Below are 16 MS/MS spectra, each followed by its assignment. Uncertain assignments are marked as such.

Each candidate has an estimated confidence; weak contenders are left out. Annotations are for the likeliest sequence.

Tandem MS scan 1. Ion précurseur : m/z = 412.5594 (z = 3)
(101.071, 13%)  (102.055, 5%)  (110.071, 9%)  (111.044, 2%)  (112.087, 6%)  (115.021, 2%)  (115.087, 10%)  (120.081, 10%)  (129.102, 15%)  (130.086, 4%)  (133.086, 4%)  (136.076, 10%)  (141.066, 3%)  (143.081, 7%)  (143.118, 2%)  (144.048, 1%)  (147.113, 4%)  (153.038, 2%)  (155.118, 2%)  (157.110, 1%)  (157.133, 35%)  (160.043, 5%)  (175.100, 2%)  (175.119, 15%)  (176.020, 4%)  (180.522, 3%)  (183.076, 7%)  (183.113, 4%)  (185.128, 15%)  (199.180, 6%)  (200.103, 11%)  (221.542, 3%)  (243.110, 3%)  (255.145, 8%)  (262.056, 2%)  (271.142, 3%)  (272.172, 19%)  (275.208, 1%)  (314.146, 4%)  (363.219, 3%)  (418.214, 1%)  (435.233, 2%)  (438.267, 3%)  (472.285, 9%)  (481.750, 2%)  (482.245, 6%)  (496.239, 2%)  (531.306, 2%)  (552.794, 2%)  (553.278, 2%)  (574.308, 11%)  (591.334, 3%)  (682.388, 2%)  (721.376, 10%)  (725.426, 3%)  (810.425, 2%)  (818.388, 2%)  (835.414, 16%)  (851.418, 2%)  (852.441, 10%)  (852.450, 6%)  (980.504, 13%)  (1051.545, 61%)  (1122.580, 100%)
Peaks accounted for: 101.071: immonium Q | 112.087: immonium R-NH3 | 115.087: AA-CO internal | 120.081: immonium F | 136.076: immonium Y | 143.081: AA internal | 157.133: a2 | 175.119: y1 | 185.128: b2 | 200.103: AQ internal | 243.110: QN internal | 255.145: y2-NH3 | 271.142: AAQ internal | 272.172: y2 | 314.146: AQN internal | 418.214: y6-NH3++ | 482.245: y7-NH3++ | 553.278: y9-NH3++ | 574.308: y4-NH3 | 591.334: y4 | 721.376: y5-NH3 | 835.414: y6-NH3 | 852.450: y6 | 980.504: y7 | 1051.545: y8 | 1122.580: y9
Assignment: IAAQNFYRPR [50%]; else LAAQNFYRPR [50%]

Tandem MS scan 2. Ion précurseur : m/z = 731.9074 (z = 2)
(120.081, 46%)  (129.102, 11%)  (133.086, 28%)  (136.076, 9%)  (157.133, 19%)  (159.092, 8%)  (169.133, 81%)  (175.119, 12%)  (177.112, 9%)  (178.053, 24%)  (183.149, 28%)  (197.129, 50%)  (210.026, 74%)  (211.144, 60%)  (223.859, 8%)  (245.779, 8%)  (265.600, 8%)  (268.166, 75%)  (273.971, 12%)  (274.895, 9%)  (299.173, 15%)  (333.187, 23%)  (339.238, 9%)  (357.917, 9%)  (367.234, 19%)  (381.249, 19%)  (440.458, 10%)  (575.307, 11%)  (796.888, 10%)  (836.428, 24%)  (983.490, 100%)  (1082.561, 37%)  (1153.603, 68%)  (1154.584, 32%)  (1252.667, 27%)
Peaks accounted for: 120.081: immonium F | 169.133: PV-CO internal | 175.119: y1 | 183.149: a2 | 197.129: PV internal | 211.144: b2 | 268.166: PVA internal | 333.187: y3 | 367.234: PVAV internal | 381.249: b4 | 575.307: y5 | 836.428: y7 | 983.490: y8 | 1082.561: y9 | 1153.603: y10 | 1252.667: y11
Assignment: IPVAVFNFLEGTR [99%]
Elemental formula: C69H107N17O18
Intensity explained: 69%
Bonds covered: 8 of 12
Residues the ladder does not order: I1-P2, N7-F8, L9-E10, G11-T12

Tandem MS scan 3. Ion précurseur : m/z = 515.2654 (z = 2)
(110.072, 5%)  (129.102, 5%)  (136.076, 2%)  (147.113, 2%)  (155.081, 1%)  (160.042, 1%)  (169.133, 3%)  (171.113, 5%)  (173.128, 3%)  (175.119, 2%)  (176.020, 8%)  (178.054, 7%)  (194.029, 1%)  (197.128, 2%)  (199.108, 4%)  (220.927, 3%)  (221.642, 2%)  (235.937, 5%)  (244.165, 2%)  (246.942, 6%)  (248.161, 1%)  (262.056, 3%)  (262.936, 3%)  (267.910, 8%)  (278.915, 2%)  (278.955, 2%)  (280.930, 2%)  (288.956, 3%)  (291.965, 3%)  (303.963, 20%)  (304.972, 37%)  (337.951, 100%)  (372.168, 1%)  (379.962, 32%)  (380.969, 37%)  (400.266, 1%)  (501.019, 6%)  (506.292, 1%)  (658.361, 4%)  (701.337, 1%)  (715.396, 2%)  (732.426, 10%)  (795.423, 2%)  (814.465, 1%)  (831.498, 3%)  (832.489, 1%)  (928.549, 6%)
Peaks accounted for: 110.072: immonium H | 136.076: immonium Y | 175.119: y1 | 372.168: b3 | 658.361: y6 | 795.423: y7
Assignment: YAHNLANAR [90%]
Elemental formula: C44H68N16O13
Intensity explained: 5%
Bonds covered: 3 of 8
Residues the ladder does not order: Y1-A2, N4-A8

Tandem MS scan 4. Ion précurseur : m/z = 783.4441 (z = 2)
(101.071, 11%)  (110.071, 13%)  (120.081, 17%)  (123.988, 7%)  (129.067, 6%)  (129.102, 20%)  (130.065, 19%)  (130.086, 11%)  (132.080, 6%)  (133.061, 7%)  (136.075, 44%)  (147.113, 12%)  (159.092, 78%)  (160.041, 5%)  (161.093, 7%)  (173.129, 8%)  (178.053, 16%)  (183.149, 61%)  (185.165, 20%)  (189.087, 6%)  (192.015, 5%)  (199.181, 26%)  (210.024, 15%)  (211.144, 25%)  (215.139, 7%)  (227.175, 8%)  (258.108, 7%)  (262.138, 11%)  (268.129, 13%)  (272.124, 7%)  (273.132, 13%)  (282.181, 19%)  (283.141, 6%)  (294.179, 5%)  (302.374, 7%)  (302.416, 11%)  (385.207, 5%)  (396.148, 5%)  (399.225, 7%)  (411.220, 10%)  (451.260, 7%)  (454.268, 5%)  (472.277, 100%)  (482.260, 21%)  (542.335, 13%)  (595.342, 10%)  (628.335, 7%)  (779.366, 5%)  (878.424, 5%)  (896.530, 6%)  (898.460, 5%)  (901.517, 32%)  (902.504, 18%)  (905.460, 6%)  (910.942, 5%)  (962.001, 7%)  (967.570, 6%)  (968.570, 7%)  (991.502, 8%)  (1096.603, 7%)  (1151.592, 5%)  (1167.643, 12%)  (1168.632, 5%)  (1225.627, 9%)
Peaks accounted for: 129.102: y1-H2O | 130.086: y1-NH3 | 147.113: y1 | 161.093: a2 | 189.087: b2 | 262.138: y2 | 268.129: b3-H2O | 272.124: AEA internal | 282.181: PIA internal | 385.207: IAEA internal | 399.225: b4 | 411.220: PIAE internal | 454.268: y4-H2O | 472.277: y4 | 482.260: PIAEA internal | 595.342: PIAEAI internal | 896.530: y8 | 967.570: y9 | 968.570: y9 isotope | 1096.603: y10 | 1167.643: y11
Assignment: STPIAEAIPTIPLDK [99%]
Elemental formula: C71H120N16O23
Intensity explained: 34%
Bonds covered: 8 of 14
Residues the ladder does not order: S1-T2, P3-I4, I8-I11, P12-L13

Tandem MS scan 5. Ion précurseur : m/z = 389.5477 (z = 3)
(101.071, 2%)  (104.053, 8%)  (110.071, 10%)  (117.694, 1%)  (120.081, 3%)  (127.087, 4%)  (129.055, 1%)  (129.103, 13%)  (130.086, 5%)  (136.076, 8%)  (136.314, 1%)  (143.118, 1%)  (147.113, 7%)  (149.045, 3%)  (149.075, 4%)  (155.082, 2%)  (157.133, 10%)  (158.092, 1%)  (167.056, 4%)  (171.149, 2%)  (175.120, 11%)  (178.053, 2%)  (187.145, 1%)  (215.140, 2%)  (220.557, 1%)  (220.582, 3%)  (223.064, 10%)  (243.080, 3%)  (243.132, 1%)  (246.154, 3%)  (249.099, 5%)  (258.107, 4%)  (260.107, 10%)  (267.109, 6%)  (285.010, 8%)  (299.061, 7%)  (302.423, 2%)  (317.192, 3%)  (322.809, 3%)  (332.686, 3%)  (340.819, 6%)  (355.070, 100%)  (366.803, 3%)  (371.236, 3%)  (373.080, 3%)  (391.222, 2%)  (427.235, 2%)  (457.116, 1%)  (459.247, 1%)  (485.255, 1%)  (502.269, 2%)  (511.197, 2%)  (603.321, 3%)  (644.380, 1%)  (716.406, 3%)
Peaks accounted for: 110.071: immonium H | 157.133: a2 | 158.092: y1-NH3 | 175.120: y1 | 246.154: y2 | 317.192: y3 | 427.235: y8++ | 485.255: y5-NH3 | 502.269: y5 | 603.321: y6 | 716.406: y7
Assignment: AIEHLTNAAAR [99%]
Elemental formula: C49H83N17O16
Intensity explained: 16%
Bonds covered: 7 of 10
Residues the ladder does not order: A1-E3, N7-A8

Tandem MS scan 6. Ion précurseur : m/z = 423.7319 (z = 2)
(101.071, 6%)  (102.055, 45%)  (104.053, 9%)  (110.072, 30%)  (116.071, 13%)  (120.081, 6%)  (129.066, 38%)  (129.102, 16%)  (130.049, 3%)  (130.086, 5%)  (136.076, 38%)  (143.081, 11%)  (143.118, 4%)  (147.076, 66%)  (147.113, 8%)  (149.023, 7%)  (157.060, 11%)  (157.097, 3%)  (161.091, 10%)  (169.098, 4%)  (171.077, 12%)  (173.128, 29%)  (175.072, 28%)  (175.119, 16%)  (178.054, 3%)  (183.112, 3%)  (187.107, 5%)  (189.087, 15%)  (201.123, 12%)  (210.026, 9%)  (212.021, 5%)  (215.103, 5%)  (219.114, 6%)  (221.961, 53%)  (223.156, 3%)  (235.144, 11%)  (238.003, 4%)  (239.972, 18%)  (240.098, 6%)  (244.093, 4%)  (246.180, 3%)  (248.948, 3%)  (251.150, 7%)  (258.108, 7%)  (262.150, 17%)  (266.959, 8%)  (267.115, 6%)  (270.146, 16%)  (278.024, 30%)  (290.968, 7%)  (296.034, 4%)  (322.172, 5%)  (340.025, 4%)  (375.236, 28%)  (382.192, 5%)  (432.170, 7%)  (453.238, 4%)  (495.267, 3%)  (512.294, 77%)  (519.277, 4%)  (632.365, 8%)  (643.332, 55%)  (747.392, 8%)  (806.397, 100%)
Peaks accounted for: 129.102: y1-H2O | 130.086: y1-NH3 | 147.113: y1 | 187.107: a2 | 215.103: b2 | 246.180: y2 | 519.277: y5 | 632.365: y6 | 747.392: y7
Assignment: VDISDAVK [90%]
Elemental formula: C36H63N9O14
Intensity explained: 6%
Bonds covered: 5 of 7
Residues the ladder does not order: S4-A6

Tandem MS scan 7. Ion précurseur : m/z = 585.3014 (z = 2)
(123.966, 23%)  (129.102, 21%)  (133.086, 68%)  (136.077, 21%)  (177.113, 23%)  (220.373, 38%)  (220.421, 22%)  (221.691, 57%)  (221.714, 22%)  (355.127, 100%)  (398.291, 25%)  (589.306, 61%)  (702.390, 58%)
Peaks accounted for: 355.127: b3 | 589.306: y4 | 702.390: y5
Assignment: [Gln->pyro-Glu]-QENLLDWLR [90%]
Elemental formula: C53H80N14O16
Intensity explained: 41%
Bonds covered: 3 of 8
Residues the ladder does not order: Q1-N3, D6-R9

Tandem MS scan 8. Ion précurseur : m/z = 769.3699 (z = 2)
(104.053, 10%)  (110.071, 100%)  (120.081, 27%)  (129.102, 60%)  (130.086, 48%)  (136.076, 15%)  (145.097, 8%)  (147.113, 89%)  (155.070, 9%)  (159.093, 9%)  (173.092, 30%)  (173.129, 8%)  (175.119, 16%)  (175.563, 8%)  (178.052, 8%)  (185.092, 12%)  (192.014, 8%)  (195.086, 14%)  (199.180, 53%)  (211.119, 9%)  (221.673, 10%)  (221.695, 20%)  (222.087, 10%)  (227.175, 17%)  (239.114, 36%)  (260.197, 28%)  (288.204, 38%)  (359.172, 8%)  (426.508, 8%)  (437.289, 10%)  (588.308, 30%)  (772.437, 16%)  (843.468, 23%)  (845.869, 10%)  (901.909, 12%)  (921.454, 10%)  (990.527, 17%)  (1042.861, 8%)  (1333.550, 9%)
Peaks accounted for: 104.053: immonium M | 120.081: immonium F | 145.097: a2 | 173.092: b2 | 175.119: y1 | 288.204: y2 | 588.308: y6 | 772.437: y8 | 843.468: y9 | 990.527: y10
Assignment: TAEDMFAALGAGDLR [99%]
Elemental formula: C65H104N18O23S
Intensity explained: 25%
Bonds covered: 7 of 14
Residues the ladder does not order: T1-A2, E3-M5, A8-L9, G10-D13

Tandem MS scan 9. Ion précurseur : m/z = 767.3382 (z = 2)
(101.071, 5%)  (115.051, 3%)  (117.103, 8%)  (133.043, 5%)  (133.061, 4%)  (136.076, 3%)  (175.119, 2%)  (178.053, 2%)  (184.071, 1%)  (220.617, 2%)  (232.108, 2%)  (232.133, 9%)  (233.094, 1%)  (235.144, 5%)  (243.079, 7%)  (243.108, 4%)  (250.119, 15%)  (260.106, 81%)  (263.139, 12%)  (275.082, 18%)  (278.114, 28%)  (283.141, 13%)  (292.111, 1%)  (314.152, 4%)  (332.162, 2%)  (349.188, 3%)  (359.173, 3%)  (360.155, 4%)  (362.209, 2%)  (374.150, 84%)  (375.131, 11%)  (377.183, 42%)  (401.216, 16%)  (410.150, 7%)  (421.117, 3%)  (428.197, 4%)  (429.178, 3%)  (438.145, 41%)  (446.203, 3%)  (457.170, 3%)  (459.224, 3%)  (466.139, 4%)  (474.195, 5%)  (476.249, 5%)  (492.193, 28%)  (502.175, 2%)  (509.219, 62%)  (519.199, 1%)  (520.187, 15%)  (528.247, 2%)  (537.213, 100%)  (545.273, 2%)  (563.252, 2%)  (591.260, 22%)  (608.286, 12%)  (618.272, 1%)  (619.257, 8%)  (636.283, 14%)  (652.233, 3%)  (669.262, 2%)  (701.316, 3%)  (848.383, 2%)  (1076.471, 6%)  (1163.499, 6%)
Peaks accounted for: 101.071: immonium Q | 115.051: b2 | 175.119: y1 | 243.108: b3 | 401.216: y3 | 669.262: b8-NH3 | 701.316: y6 | 848.383: y7 | 1076.471: y10 | 1163.499: y11
Assignment: GGQQSGGNFANDPER [90%]
Elemental formula: C61H92N22O25
Intensity explained: 6%
Bonds covered: 8 of 14
Residues the ladder does not order: G6-N8, A10-D12, P13-E14

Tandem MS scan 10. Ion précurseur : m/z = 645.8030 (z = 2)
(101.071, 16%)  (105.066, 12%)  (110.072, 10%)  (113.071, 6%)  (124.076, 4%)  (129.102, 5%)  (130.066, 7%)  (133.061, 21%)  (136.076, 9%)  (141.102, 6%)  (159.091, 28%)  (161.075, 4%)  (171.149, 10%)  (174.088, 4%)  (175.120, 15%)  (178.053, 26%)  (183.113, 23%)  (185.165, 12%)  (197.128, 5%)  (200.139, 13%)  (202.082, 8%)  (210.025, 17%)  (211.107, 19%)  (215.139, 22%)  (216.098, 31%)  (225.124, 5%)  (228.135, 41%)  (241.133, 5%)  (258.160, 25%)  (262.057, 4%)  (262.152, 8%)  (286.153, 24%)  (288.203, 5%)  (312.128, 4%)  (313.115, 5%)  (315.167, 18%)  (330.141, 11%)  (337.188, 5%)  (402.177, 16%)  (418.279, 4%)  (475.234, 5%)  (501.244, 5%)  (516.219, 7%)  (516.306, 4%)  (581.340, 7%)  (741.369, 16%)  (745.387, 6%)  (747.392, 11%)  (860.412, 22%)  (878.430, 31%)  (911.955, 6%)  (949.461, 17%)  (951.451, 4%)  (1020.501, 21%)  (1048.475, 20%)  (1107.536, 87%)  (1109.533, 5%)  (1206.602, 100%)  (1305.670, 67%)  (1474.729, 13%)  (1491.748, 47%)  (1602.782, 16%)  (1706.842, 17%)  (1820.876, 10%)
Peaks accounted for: 175.120: y1 | 215.139: a2 | 225.124: b2-H2O | 288.203: y2 | 745.387: y6 | 860.412: y7 | 1048.475: y9
Assignment: ELGMDNDEVLR [90%]
Elemental formula: C52H87N15O21S
Intensity explained: 9%
Bonds covered: 5 of 10
Residues the ladder does not order: E1-L2, G3-M4, N6-V9

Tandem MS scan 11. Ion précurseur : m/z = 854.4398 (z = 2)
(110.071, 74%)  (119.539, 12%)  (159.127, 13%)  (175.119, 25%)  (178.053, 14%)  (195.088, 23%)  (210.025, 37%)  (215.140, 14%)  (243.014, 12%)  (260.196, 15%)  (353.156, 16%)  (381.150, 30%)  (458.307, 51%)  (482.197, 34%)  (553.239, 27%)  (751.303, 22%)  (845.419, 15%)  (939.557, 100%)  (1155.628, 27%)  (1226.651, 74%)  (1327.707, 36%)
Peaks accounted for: 110.071: immonium H | 175.119: y1 | 195.088: GH internal | 353.156: a4 | 381.150: b4 | 458.307: y4 | 482.197: b5 | 553.239: b6 | 751.303: b8-H2O | 845.419: precursor-H2O++ | 939.557: y9 | 1155.628: y11 | 1226.651: y12 | 1327.707: y13
Assignment: DAGHTASEPGIVDALVR [90%]
Elemental formula: C72H118N22O26
Intensity explained: 83%
Bonds covered: 6 of 16
Residues the ladder does not order: D1-H4, S7-E8, P9-D13, A14-V16

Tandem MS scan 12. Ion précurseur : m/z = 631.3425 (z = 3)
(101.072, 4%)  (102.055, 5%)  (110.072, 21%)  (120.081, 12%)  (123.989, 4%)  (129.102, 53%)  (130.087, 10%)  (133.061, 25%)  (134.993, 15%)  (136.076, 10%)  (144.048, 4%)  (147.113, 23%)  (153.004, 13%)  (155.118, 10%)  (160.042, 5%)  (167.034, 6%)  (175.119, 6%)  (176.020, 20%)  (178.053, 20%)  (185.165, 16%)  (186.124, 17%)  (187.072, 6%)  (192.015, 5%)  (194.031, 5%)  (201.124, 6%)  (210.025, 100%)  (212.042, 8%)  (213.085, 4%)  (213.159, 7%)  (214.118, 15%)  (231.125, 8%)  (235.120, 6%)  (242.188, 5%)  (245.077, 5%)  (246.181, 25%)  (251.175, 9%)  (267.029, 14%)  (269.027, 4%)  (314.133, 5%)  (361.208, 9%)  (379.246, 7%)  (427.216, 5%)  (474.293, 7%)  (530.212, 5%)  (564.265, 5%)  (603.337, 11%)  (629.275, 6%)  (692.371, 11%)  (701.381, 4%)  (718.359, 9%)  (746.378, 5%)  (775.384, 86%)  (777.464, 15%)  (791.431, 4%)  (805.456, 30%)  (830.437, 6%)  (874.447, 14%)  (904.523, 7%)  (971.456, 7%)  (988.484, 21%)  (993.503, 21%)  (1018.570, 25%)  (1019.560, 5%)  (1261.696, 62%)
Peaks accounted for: 102.055: immonium E | 110.072: immonium H | 129.102: y1-H2O | 130.087: y1-NH3 | 147.113: y1 | 242.188: b2 | 246.181: y2 | 314.133: PSE internal | 361.208: y3 | 379.246: b3 | 427.216: PSEI internal | 474.293: y4 | 603.337: y5 | 692.371: b6 | 718.359: y6 | 775.384: y7 | 777.464: a7 | 805.456: b7 | 874.447: y8 | 904.523: b8 | 988.484: y9 | 1018.570: b9
Assignment: IKHPSEIVNVGDEIDVK [99%]
Elemental formula: C83H138N22O28
Intensity explained: 44%
Bonds covered: 13 of 16
Residues the ladder does not order: I1-K2, P4-E6

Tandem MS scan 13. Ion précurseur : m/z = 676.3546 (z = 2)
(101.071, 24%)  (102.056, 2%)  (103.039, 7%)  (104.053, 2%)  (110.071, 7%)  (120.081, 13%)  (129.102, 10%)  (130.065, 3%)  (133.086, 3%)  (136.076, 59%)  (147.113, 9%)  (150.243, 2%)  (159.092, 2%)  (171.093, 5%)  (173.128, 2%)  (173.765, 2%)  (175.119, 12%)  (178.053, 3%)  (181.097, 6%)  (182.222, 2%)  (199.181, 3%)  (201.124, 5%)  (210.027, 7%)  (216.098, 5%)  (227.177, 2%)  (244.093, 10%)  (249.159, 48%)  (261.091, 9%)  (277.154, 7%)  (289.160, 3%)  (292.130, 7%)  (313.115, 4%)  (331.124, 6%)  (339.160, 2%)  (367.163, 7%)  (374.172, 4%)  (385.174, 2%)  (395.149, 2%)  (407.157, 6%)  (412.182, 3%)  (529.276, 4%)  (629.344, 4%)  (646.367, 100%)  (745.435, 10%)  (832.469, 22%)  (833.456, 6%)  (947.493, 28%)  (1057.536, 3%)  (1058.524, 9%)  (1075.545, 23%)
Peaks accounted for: 101.071: immonium Q | 120.081: immonium F | 136.076: immonium Y | 175.119: y1 | 216.098: QD-CO internal | 244.093: QD internal | 249.159: a2 | 277.154: b2 | 289.160: y2 | 292.130: YQ internal | 313.115: QDS-H2O internal | 331.124: QDS internal | 407.157: YQD internal | 529.276: y9-H2O++ | 629.344: y5-NH3 | 646.367: y5 | 745.435: y6 | 832.469: y7 | 947.493: y8 | 1057.536: y9-H2O | 1058.524: y9-NH3 | 1075.545: y9
Assignment: LYQDSVPLFNR [99%]
Elemental formula: C62H94N16O18
Intensity explained: 77%
Bonds covered: 7 of 10
Residues the ladder does not order: L1-Y2, P7-F9

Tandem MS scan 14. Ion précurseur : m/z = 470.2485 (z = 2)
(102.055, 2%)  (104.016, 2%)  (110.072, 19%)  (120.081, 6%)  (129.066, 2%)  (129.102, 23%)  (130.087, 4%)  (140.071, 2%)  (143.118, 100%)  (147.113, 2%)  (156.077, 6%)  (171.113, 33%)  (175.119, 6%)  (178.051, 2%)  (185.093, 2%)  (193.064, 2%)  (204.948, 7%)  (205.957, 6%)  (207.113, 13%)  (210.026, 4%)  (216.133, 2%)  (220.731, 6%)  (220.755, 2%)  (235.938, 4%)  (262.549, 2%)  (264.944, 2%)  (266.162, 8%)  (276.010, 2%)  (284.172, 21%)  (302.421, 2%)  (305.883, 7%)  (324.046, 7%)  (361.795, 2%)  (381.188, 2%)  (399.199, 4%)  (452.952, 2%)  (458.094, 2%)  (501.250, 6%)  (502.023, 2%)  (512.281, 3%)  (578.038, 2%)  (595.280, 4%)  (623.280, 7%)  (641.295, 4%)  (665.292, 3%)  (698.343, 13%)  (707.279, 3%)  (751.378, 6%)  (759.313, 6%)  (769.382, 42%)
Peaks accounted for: 102.055: immonium E | 110.072: immonium H | 129.066: AG internal | 129.102: y1-H2O | 130.087: y1-NH3 | 143.118: a2 | 147.113: y1 | 171.113: b2 | 266.162: y2-H2O | 284.172: y2 | 381.188: y3-H2O | 399.199: y3 | 512.281: y4 | 698.343: y6 | 751.378: y7-H2O | 769.382: y7
Assignment: AVAGELDHK [99%]
Elemental formula: C40H66N12O14
Intensity explained: 67%
Bonds covered: 6 of 8
Residues the ladder does not order: A1-V2, G4-E5

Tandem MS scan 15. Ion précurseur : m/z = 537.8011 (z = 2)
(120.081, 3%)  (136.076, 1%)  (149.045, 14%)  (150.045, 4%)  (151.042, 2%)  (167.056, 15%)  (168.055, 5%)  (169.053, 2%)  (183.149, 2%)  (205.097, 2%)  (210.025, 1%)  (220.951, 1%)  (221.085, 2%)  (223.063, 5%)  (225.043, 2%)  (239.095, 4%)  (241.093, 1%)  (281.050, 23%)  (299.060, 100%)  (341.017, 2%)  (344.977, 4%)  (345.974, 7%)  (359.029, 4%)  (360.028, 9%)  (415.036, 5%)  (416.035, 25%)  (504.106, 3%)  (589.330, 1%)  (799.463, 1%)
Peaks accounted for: 120.081: immonium F | 205.097: b2 | 589.330: y5 | 799.463: y7
Assignment: FGAPIETLAR [90%]
Elemental formula: C49H79N13O14
Intensity explained: 3%
Bonds covered: 3 of 9
Residues the ladder does not order: F1-G2, P4-I5, E6-R10

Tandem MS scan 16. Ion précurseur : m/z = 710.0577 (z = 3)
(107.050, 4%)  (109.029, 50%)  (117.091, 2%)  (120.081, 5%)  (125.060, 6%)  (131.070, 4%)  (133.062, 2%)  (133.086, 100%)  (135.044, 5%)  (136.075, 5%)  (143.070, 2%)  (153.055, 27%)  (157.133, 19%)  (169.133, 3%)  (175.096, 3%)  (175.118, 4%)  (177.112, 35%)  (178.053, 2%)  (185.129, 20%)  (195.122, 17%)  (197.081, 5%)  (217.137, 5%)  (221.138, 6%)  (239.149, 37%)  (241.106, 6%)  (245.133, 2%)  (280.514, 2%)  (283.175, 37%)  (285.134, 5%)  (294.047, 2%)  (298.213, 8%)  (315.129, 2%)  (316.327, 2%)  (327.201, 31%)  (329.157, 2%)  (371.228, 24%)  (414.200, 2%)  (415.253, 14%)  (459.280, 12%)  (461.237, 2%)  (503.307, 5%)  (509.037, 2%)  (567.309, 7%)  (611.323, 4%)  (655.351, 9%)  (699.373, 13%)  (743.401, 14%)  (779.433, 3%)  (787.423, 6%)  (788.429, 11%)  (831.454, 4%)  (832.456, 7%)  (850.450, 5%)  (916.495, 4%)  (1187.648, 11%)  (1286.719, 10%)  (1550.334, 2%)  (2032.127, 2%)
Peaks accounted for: 136.075: immonium Y | 157.133: a2 | 175.118: y1 | 185.129: b2 | 298.213: b3 | 611.323: b6-H2O | 779.433: y6 | 850.450: y15++ | 916.495: y7 | 1187.648: y10 | 1286.719: y11
Assignment: ALLMAENVVGTLHNLYTLR [90%]
Elemental formula: C95H158N26O27S
Intensity explained: 15%
Bonds covered: 8 of 18
Residues the ladder does not order: A1-L2, A5-V8, G10-L12, N14-L18

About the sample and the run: Proteins were cut into peptides with trypsin. MS instrument: Orbitrap Fusion. The software merged each recognised isotope cluster into one peak at charge 1.